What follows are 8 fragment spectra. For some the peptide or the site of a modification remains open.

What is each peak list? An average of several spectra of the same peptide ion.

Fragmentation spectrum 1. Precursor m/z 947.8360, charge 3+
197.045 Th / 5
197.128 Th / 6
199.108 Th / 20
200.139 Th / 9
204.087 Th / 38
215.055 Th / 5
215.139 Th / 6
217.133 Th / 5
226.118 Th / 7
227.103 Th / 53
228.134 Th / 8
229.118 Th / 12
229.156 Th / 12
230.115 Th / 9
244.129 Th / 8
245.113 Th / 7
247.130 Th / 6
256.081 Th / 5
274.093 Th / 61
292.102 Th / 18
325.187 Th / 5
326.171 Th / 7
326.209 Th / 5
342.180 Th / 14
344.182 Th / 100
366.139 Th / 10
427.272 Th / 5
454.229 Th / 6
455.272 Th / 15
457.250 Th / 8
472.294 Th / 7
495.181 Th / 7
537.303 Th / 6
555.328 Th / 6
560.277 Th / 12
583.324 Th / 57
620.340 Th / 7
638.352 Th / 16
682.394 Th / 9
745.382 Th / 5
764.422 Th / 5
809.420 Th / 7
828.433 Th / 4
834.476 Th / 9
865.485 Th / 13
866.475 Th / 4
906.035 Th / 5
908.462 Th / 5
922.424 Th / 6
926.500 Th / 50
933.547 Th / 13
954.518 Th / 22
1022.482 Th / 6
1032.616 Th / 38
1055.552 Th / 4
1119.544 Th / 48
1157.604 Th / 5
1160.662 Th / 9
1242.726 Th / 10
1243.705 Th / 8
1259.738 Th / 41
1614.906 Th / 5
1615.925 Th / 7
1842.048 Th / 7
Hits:
#1 FGVSNVN[Deamidated]GPISLVIWTTTPWTLPANR (50%)
#2 FGVSN[Deamidated]VNGPISLVIWTTTPWTLPANR (5%)
Ion assignments, taking the likeliest candidate:
197.045 Th / 5 [?]
197.128 Th / 6 [?]
199.108 Th / 20 [?]
200.139 Th / 9 [?]
204.087 Th / 38 [?]
215.055 Th / 5 [?]
215.139 Th / 6 [?]
217.133 Th / 5 [?]
226.118 Th / 7 [?]
227.103 Th / 53 [?]
228.134 Th / 8 [?]
229.118 Th / 12 [?]
229.156 Th / 12 [?]
230.115 Th / 9 [?]
244.129 Th / 8 [?]
245.113 Th / 7 [?]
247.130 Th / 6 [?]
256.081 Th / 5 [?]
274.093 Th / 61 [?]
292.102 Th / 18 [?]
325.187 Th / 5 [?]
326.171 Th / 7 [?]
326.209 Th / 5 [?]
342.180 Th / 14 [?]
344.182 Th / 100 [?]
366.139 Th / 10 [?]
427.272 Th / 5 [?]
454.229 Th / 6 [?]
455.272 Th / 15 [?]
457.250 Th / 8 [y4]
472.294 Th / 7 [?]
495.181 Th / 7 [?]
537.303 Th / 6 [?]
555.328 Th / 6 [?]
560.277 Th / 12 [?]
583.324 Th / 57 [?]
620.340 Th / 7 [y11-H2O++]
638.352 Th / 16 [?]
682.394 Th / 9 [?]
745.382 Th / 5 [?]
764.422 Th / 5 [?]
809.420 Th / 7 [?]
828.433 Th / 4 [y14++]
834.476 Th / 9 [?]
865.485 Th / 13 [?]
866.475 Th / 4 [?]
906.035 Th / 5 [?]
908.462 Th / 5 [?]
922.424 Th / 6 [?]
926.500 Th / 50 [?]
933.547 Th / 13 [?]
954.518 Th / 22 [y8]
1022.482 Th / 6 [?]
1032.616 Th / 38 [?]
1055.552 Th / 4 [y9]
1119.544 Th / 48 [?]
1157.604 Th / 5 [?]
1160.662 Th / 9 [y21-NH3++]
1242.726 Th / 10 [?]
1243.705 Th / 8 [?]
1259.738 Th / 41 [?]
1614.906 Th / 5 [?]
1615.925 Th / 7 [?]
1842.048 Th / 7 [?]

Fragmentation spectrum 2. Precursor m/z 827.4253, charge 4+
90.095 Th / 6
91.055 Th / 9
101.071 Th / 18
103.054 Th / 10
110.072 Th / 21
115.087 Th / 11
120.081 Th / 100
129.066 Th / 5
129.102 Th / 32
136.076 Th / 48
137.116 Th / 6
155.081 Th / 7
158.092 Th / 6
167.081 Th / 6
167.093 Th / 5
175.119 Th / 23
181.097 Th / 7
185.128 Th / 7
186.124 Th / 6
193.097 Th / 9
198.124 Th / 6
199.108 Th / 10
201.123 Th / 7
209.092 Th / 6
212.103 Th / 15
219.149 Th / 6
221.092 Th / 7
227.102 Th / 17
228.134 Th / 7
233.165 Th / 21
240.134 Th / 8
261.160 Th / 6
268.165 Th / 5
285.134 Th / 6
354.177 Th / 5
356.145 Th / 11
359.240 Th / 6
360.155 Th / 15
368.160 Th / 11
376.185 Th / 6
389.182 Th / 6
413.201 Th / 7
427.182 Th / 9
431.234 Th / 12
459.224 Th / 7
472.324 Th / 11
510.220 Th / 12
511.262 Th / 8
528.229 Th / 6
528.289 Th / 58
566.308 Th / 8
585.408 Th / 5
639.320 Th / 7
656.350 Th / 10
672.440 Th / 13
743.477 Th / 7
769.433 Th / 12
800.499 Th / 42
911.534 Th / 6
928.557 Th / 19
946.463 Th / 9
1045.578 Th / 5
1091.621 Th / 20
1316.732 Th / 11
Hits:
#1 FLDEKGQQPNPDFVLN[Deamidated]FPQYQGASILLAR (45%)
#2 FLDEKGQQPN[Deamidated]PDFVLNFPQYQGASILLAR (45%)
From protein: 3-isopropylmalate dehydratase small subunit (leuD, P30126) | Protein's organism: Escherichia coli
Ion assignments, taking the likeliest candidate:
90.095 Th / 6 [?]
91.055 Th / 9 [?]
101.071 Th / 18 [imm Q]
103.054 Th / 10 [?]
110.072 Th / 21 [?]
115.087 Th / 11 [?]
120.081 Th / 100 [imm F]
129.066 Th / 5 [int. GA]
129.102 Th / 32 [?]
136.076 Th / 48 [imm Y]
137.116 Th / 6 [?]
155.081 Th / 7 [?]
158.092 Th / 6 [y1-NH3]
167.081 Th / 6 [?]
167.093 Th / 5 [?]
175.119 Th / 23 [y1]
181.097 Th / 7 [?]
185.128 Th / 7 [int. LA]
186.124 Th / 6 [int. KG]
193.097 Th / 9 [?]
198.124 Th / 6 [?]
199.108 Th / 10 [?]
201.123 Th / 7 [int. SI]
209.092 Th / 6 [?]
212.103 Th / 15 [int. PN]
219.149 Th / 6 [?]
221.092 Th / 7 [?]
227.102 Th / 17 [?]
228.134 Th / 7 [?]
233.165 Th / 21 [a2]
240.134 Th / 8 [?]
261.160 Th / 6 [b2]
268.165 Th / 5 [?]
285.134 Th / 6 [?]
354.177 Th / 5 [int. QQP]
356.145 Th / 11 [?]
359.240 Th / 6 [y3]
360.155 Th / 15 [int. PDF]
368.160 Th / 11 [?]
376.185 Th / 6 [b3]
389.182 Th / 6 [int. PQY]
413.201 Th / 7 [?]
427.182 Th / 9 [?]
431.234 Th / 12 [?]
459.224 Th / 7 [int. PDFV]
472.324 Th / 11 [y4]
510.220 Th / 12 [?]
511.262 Th / 8 [?]
528.229 Th / 6 [?]
528.289 Th / 58 [?]
566.308 Th / 8 [?]
585.408 Th / 5 [y5]
639.320 Th / 7 [?]
656.350 Th / 10 [?]
672.440 Th / 13 [y6]
743.477 Th / 7 [y7]
769.433 Th / 12 [?]
800.499 Th / 42 [y8]
911.534 Th / 6 [y9-NH3]
928.557 Th / 19 [y9]
946.463 Th / 9 [b8]
1045.578 Th / 5 [?]
1091.621 Th / 20 [y10]
1316.732 Th / 11 [y12]

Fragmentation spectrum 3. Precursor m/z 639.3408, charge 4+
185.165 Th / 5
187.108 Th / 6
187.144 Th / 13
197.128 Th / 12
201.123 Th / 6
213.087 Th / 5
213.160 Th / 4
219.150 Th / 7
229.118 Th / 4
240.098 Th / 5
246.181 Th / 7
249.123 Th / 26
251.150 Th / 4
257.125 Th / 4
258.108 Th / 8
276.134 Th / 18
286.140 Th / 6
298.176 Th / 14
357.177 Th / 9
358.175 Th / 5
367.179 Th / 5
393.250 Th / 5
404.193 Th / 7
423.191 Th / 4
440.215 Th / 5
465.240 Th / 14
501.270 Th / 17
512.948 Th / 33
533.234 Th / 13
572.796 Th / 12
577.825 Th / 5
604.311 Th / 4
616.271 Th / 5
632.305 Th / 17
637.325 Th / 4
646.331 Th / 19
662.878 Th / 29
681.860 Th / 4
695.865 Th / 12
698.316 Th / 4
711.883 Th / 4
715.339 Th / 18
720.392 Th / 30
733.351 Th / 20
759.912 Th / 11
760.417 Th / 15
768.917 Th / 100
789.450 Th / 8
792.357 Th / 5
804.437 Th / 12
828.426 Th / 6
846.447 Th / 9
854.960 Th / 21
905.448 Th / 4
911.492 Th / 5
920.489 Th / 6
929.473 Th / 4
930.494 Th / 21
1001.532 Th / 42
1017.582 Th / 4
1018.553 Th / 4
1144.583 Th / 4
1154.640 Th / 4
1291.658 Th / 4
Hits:
#1 FQQEVTITAPN[Deamidated]GLHTRPAAQFVK (99%)
Calculated monoisotopic mass: 2553.3340 Da | From protein: Phosphocarrier protein HPr (ptsH, P0AA04) | Protein's organism: Escherichia coli | Stretches of unproven order: F1-Q2, G12-L13, T15-Q20, V22-K23
Ion assignments:
185.165 Th / 5 [?]
187.108 Th / 6 [?]
187.144 Th / 13 [?]
197.128 Th / 12 [y3++]
201.123 Th / 6 [int. VT]
213.087 Th / 5 [int. PN[Deamidated]]
213.160 Th / 4 [?]
219.150 Th / 7 [?]
229.118 Th / 4 [int. EV]
240.098 Th / 5 [int. QE-H2O]
246.181 Th / 7 [y2]
249.123 Th / 26 [?]
251.150 Th / 4 [int. LH]
257.125 Th / 4 [int. QQ]
258.108 Th / 8 [int. QE]
276.134 Th / 18 [b2]
286.140 Th / 6 [int. N[Deamidated]GL]
298.176 Th / 14 [?]
357.177 Th / 9 [int. QEV]
358.175 Th / 5 [?]
367.179 Th / 5 [?]
393.250 Th / 5 [y3]
404.193 Th / 7 [b3]
423.191 Th / 4 [?]
440.215 Th / 5 [?]
465.240 Th / 14 [?]
501.270 Th / 17 [?]
512.948 Th / 33 [y14+++]
533.234 Th / 13 [b4]
572.796 Th / 12 [?]
577.825 Th / 5 [y10++]
604.311 Th / 4 [a5]
616.271 Th / 5 [?]
632.305 Th / 17 [b5]
637.325 Th / 4 [?]
646.331 Th / 19 [?]
662.878 Th / 29 [y12++]
681.860 Th / 4 [?]
695.865 Th / 12 [?]
698.316 Th / 4 [?]
711.883 Th / 4 [y13-NH3++]
715.339 Th / 18 [b6-H2O]
720.392 Th / 30 [y13++]
733.351 Th / 20 [b6]
759.912 Th / 11 [y14-H2O++]
760.417 Th / 15 [y14-H2O++ iso1]
768.917 Th / 100 [y14++]
789.450 Th / 8 [?]
792.357 Th / 5 [?]
804.437 Th / 12 [y15++]
828.426 Th / 6 [b7-H2O]
846.447 Th / 9 [?]
854.960 Th / 21 [y16++]
905.448 Th / 4 [?]
911.492 Th / 5 [?]
920.489 Th / 6 [?]
929.473 Th / 4 [b8-H2O]
930.494 Th / 21 [?]
1001.532 Th / 42 [?]
1017.582 Th / 4 [y9]
1018.553 Th / 4 [?]
1144.583 Th / 4 [?]
1154.640 Th / 4 [y10]
1291.658 Th / 4 [?]

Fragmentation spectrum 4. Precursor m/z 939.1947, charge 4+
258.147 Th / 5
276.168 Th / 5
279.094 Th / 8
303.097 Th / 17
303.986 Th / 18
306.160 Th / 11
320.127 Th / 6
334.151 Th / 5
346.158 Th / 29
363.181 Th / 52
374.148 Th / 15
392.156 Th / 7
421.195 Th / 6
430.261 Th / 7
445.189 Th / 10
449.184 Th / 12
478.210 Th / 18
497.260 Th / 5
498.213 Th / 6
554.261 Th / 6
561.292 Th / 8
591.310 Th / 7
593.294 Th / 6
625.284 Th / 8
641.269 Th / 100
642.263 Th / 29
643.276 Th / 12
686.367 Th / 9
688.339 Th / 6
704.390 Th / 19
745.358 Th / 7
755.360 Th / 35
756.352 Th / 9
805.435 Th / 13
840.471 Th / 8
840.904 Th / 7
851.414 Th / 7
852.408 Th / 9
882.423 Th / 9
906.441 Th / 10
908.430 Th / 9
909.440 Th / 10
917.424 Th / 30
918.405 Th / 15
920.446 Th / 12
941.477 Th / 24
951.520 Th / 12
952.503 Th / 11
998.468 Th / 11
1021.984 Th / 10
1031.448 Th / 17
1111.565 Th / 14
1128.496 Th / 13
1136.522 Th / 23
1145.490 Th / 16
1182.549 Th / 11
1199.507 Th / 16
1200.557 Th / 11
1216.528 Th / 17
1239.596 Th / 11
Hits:
#1 FSIDKLTN[Deamidated]TDLSFGPFKEWYFANNYIYDMGR (90%)
Calculated monoisotopic mass: 3752.7497 Da | From protein: Nucleoside-specific channel-forming protein Tsx (tsx, P0A927) | Protein's organism: Escherichia coli | Stretches of unproven order: F1-K5, T9-D10, L11-F21, Y25-I26, M29-R31
Ion assignments:
258.147 Th / 5 [?]
276.168 Th / 5 [int. FK]
279.094 Th / 8 [int. YD]
303.097 Th / 17 [?]
303.986 Th / 18 [?]
306.160 Th / 11 [?]
320.127 Th / 6 [?]
334.151 Th / 5 [?]
346.158 Th / 29 [y3-NH3]
363.181 Th / 52 [y3]
374.148 Th / 15 [?]
392.156 Th / 7 [int. NNY]
421.195 Th / 6 [?]
430.261 Th / 7 [?]
445.189 Th / 10 [b4-H2O]
449.184 Th / 12 [?]
478.210 Th / 18 [y4]
497.260 Th / 5 [?]
498.213 Th / 6 [?]
554.261 Th / 6 [int. NYIY]
561.292 Th / 8 [?]
591.310 Th / 7 [b5]
593.294 Th / 6 [?]
625.284 Th / 8 [?]
641.269 Th / 100 [y5]
642.263 Th / 29 [y5 iso1]
643.276 Th / 12 [y5 iso2]
686.367 Th / 9 [b6-H2O]
688.339 Th / 6 [int. PFKEW]
704.390 Th / 19 [b6]
745.358 Th / 7 [?]
755.360 Th / 35 [?]
756.352 Th / 9 [?]
805.435 Th / 13 [b7]
840.471 Th / 8 [?]
840.904 Th / 7 [?]
851.414 Th / 7 [?]
852.408 Th / 9 [?]
882.423 Th / 9 [?]
906.441 Th / 10 [?]
908.430 Th / 9 [b23+++]
909.440 Th / 10 [?]
917.424 Th / 30 [y7]
918.405 Th / 15 [?]
920.446 Th / 12 [b8]
941.477 Th / 24 [?]
951.520 Th / 12 [?]
952.503 Th / 11 [?]
998.468 Th / 11 [?]
1021.984 Th / 10 [?]
1031.448 Th / 17 [y8]
1111.565 Th / 14 [?]
1128.496 Th / 13 [y9-NH3]
1136.522 Th / 23 [b10]
1145.490 Th / 16 [y9]
1182.549 Th / 11 [?]
1199.507 Th / 16 [y10-NH3]
1200.557 Th / 11 [y19-H2O++]
1216.528 Th / 17 [y10]
1239.596 Th / 11 [?]

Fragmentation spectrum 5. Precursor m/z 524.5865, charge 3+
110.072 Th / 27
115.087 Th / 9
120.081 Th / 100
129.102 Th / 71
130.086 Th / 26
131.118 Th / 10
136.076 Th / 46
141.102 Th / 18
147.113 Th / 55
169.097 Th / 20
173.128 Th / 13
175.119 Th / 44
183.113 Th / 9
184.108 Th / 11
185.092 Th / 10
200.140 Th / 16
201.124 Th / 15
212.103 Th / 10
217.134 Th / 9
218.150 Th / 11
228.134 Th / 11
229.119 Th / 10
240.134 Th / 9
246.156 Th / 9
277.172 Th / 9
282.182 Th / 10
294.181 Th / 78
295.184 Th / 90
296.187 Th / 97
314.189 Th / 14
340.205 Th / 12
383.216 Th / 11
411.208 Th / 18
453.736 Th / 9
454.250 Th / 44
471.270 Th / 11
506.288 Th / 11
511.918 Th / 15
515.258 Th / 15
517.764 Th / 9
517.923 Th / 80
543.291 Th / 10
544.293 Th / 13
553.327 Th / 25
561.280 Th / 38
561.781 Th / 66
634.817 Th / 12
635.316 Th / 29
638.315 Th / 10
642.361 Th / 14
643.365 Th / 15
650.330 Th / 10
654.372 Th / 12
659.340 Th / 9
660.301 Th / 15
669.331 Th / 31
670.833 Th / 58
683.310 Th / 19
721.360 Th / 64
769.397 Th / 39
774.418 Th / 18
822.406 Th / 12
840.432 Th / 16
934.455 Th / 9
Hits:
#1 FPATEN[Deamidated]AAN[Deamidated]TVAHAR (99%)
Calculated monoisotopic mass: 1570.7376 Da | From protein: Phospho-2-dehydro-3-deoxyheptonate aldolase, Phe-sensitive (aroG, P0AB91) | Protein's organism: Escherichia coli | Stretches of unproven order: F1-A7
Ion assignments:
110.072 Th / 27 [imm H]
115.087 Th / 9 [?]
120.081 Th / 100 [imm F]
129.102 Th / 71 [?]
130.086 Th / 26 [?]
131.118 Th / 10 [?]
136.076 Th / 46 [?]
141.102 Th / 18 [?]
147.113 Th / 55 [?]
169.097 Th / 20 [?]
173.128 Th / 13 [?]
175.119 Th / 44 [y1]
183.113 Th / 9 [?]
184.108 Th / 11 [?]
185.092 Th / 10 [?]
200.140 Th / 16 [?]
201.124 Th / 15 [?]
212.103 Th / 10 [?]
217.134 Th / 9 [a2]
218.150 Th / 11 [?]
228.134 Th / 11 [?]
229.119 Th / 10 [?]
240.134 Th / 9 [?]
246.156 Th / 9 [y2]
277.172 Th / 9 [?]
282.182 Th / 10 [?]
294.181 Th / 78 [?]
295.184 Th / 90 [?]
296.187 Th / 97 [?]
314.189 Th / 14 [?]
340.205 Th / 12 [?]
383.216 Th / 11 [y3]
411.208 Th / 18 [?]
453.736 Th / 9 [?]
454.250 Th / 44 [y4]
471.270 Th / 11 [?]
506.288 Th / 11 [?]
511.918 Th / 15 [?]
515.258 Th / 15 [?]
517.764 Th / 9 [?]
517.923 Th / 80 [?]
543.291 Th / 10 [?]
544.293 Th / 13 [?]
553.327 Th / 25 [y5]
561.280 Th / 38 [?]
561.781 Th / 66 [?]
634.817 Th / 12 [?]
635.316 Th / 29 [?]
638.315 Th / 10 [?]
642.361 Th / 14 [?]
643.365 Th / 15 [?]
650.330 Th / 10 [?]
654.372 Th / 12 [y6]
659.340 Th / 9 [?]
660.301 Th / 15 [?]
669.331 Th / 31 [?]
670.833 Th / 58 [?]
683.310 Th / 19 [?]
721.360 Th / 64 [?]
769.397 Th / 39 [y7]
774.418 Th / 18 [?]
822.406 Th / 12 [y8-H2O]
840.432 Th / 16 [y8]
934.455 Th / 9 [?]

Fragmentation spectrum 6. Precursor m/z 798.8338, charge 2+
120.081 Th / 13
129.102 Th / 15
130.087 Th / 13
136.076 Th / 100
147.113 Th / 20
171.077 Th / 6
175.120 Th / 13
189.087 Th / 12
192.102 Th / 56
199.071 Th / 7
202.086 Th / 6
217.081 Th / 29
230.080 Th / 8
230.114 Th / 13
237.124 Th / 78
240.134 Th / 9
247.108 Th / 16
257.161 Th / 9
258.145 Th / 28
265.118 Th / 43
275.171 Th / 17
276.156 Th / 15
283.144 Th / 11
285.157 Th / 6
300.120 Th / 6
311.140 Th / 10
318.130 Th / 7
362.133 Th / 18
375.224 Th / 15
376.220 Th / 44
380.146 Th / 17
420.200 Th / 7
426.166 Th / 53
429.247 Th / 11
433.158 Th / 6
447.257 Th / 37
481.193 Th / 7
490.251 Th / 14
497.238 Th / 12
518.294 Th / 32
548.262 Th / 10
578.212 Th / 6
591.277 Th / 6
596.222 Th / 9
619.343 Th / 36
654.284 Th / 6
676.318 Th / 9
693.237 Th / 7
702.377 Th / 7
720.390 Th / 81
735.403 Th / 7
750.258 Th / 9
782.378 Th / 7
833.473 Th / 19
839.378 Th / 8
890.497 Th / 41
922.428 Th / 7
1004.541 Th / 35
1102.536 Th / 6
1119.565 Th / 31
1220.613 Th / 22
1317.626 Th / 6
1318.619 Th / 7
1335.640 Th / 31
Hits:
#1 FSTQM[Oxidation]M[Oxidation]YQQNMR (90%)
Calculated monoisotopic mass: 1595.6531 Da | From protein: Flagellar hook-associated protein 3 (flgL, P29744) | Protein's organism: Escherichia coli | Stretches of unproven order: F1-M6, N10-M11
Ion assignments:
120.081 Th / 13 [imm F]
129.102 Th / 15 [?]
130.087 Th / 13 [?]
136.076 Th / 100 [imm Y]
147.113 Th / 20 [?]
171.077 Th / 6 [?]
175.120 Th / 13 [y1]
189.087 Th / 12 [?]
192.102 Th / 56 [?]
199.071 Th / 7 [?]
202.086 Th / 6 [?]
217.081 Th / 29 [?]
230.080 Th / 8 [?]
230.114 Th / 13 [?]
237.124 Th / 78 [?]
240.134 Th / 9 [?]
247.108 Th / 16 [?]
257.161 Th / 9 [?]
258.145 Th / 28 [?]
265.118 Th / 43 [?]
275.171 Th / 17 [?]
276.156 Th / 15 [?]
283.144 Th / 11 [?]
285.157 Th / 6 [?]
300.120 Th / 6 [?]
311.140 Th / 10 [?]
318.130 Th / 7 [?]
362.133 Th / 18 [?]
375.224 Th / 15 [?]
376.220 Th / 44 [?]
380.146 Th / 17 [?]
420.200 Th / 7 [y3]
426.166 Th / 53 [?]
429.247 Th / 11 [?]
433.158 Th / 6 [?]
447.257 Th / 37 [?]
481.193 Th / 7 [?]
490.251 Th / 14 [?]
497.238 Th / 12 [?]
518.294 Th / 32 [?]
548.262 Th / 10 [y4]
578.212 Th / 6 [?]
591.277 Th / 6 [?]
596.222 Th / 9 [?]
619.343 Th / 36 [?]
654.284 Th / 6 [?]
676.318 Th / 9 [y5]
693.237 Th / 7 [?]
702.377 Th / 7 [?]
720.390 Th / 81 [?]
735.403 Th / 7 [?]
750.258 Th / 9 [?]
782.378 Th / 7 [?]
833.473 Th / 19 [?]
839.378 Th / 8 [y6]
890.497 Th / 41 [?]
922.428 Th / 7 [y7-CH4SO]
1004.541 Th / 35 [?]
1102.536 Th / 6 [?]
1119.565 Th / 31 [?]
1220.613 Th / 22 [?]
1317.626 Th / 6 [?]
1318.619 Th / 7 [?]
1335.640 Th / 31 [?]

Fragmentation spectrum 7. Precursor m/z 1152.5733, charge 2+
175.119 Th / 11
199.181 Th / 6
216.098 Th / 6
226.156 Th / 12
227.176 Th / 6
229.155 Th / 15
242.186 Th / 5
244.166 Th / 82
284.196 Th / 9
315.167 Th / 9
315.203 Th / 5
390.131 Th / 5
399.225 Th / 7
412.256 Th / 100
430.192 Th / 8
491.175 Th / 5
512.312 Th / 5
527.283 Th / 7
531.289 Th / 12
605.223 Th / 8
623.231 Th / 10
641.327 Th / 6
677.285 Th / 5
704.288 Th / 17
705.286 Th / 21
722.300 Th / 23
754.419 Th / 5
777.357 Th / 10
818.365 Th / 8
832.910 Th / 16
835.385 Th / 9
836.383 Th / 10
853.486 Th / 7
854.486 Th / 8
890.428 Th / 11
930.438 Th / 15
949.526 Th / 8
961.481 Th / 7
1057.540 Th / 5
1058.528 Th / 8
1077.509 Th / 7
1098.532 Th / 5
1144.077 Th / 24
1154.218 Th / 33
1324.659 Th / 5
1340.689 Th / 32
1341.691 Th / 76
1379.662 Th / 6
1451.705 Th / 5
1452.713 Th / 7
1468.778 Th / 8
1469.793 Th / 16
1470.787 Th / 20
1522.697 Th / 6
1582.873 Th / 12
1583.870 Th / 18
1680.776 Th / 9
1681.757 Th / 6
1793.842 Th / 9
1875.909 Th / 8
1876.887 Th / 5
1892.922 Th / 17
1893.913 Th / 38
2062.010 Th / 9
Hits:
#1 EYDTNVLKPFQ[Deamidated]DVLNDPAPK (75%)
#2 EYDTNVLKPFQDVLN[Deamidated]DPAPK (25%)
Ion assignments, taking the likeliest candidate:
175.119 Th / 11 [?]
199.181 Th / 6 [?]
216.098 Th / 6 [int. TN]
226.156 Th / 12 [y2-H2O]
227.176 Th / 6 [?]
229.155 Th / 15 [?]
242.186 Th / 5 [int. LK]
244.166 Th / 82 [y2]
284.196 Th / 9 [?]
315.167 Th / 9 [int. TNV]
315.203 Th / 5 [y3]
390.131 Th / 5 [b3-H2O]
399.225 Th / 7 [?]
412.256 Th / 100 [y4]
430.192 Th / 8 [int. DTNV]
491.175 Th / 5 [b4-H2O]
512.312 Th / 5 [?]
527.283 Th / 7 [y5]
531.289 Th / 12 [?]
605.223 Th / 8 [b5-H2O]
623.231 Th / 10 [b5]
641.327 Th / 6 [y6]
677.285 Th / 5 [?]
704.288 Th / 17 [b6-H2O]
705.286 Th / 21 [?]
722.300 Th / 23 [b6]
754.419 Th / 5 [y7]
777.357 Th / 10 [?]
818.365 Th / 8 [b7-NH3]
832.910 Th / 16 [?]
835.385 Th / 9 [b7]
836.383 Th / 10 [b7 iso1]
853.486 Th / 7 [y8]
854.486 Th / 8 [?]
890.428 Th / 11 [?]
930.438 Th / 15 [?]
949.526 Th / 8 [?]
961.481 Th / 7 [?]
1057.540 Th / 5 [?]
1058.528 Th / 8 [?]
1077.509 Th / 7 [?]
1098.532 Th / 5 [?]
1144.077 Th / 24 [prec-NH3++]
1154.218 Th / 33 [?]
1324.659 Th / 5 [y12-NH3]
1340.689 Th / 32 [?]
1341.691 Th / 76 [?]
1379.662 Th / 6 [?]
1451.705 Th / 5 [?]
1452.713 Th / 7 [?]
1468.778 Th / 8 [?]
1469.793 Th / 16 [?]
1470.787 Th / 20 [?]
1522.697 Th / 6 [?]
1582.873 Th / 12 [?]
1583.870 Th / 18 [?]
1680.776 Th / 9 [?]
1681.757 Th / 6 [?]
1793.842 Th / 9 [?]
1875.909 Th / 8 [?]
1876.887 Th / 5 [?]
1892.922 Th / 17 [?]
1893.913 Th / 38 [?]
2062.010 Th / 9 [?]

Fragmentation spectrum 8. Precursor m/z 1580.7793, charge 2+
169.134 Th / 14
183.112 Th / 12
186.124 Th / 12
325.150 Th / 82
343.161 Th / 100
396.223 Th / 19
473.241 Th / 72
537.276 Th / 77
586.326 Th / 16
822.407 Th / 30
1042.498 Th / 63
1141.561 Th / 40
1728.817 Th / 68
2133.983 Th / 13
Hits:
#1 EVN[Deamidated]VPVEFIGFSIPDEFVVGYGIDYAQR (60%)
Ion assignments:
169.134 Th / 14 [?]
183.112 Th / 12 [?]
186.124 Th / 12 [?]
325.150 Th / 82 [?]
343.161 Th / 100 [?]
396.223 Th / 19 [?]
473.241 Th / 72 [int. PVEF]
537.276 Th / 77 [y4]
586.326 Th / 16 [int. PVEFI]
822.407 Th / 30 [y7]
1042.498 Th / 63 [y9]
1141.561 Th / 40 [y10]
1728.817 Th / 68 [y15]
2133.983 Th / 13 [?]

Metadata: The sample was prepared from Escherichia coli. Spectra were acquired by HCD fragmentation.